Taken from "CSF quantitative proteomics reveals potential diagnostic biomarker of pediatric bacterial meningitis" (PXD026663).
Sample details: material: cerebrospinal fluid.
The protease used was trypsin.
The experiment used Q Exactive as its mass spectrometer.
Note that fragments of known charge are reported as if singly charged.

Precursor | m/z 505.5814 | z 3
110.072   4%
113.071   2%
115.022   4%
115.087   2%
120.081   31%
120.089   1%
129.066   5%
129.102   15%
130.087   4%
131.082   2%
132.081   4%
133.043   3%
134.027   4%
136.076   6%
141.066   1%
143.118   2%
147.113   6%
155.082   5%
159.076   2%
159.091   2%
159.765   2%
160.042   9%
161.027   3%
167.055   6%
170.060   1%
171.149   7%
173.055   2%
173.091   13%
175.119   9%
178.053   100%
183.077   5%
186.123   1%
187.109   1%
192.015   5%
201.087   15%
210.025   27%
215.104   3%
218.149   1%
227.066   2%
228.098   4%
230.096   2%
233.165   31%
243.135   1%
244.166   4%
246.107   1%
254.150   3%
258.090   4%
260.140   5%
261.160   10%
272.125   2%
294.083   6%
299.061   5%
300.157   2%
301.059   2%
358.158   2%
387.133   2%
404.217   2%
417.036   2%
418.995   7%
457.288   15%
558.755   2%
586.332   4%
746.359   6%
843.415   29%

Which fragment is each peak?
843.415 [y7], 201.087 [b2], 457.288 [y4], 173.091 [a2], 175.119 [y1], 746.359 [y6], 183.077 [b2-H2O], 586.332 [y5], 133.043 [imm(C(cam))], 558.755 [y10^2+], 272.125 [VDG internal], 300.157 [b3], 387.133 [PC[+57.0215]E internal]

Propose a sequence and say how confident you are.
EAVVDGTPC[+57.0215]EPGKR
Estimated confidence: very strong

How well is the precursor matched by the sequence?
We calculate m/z 505.5804, so the error is +1.9 ppm.

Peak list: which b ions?
b2 and b3.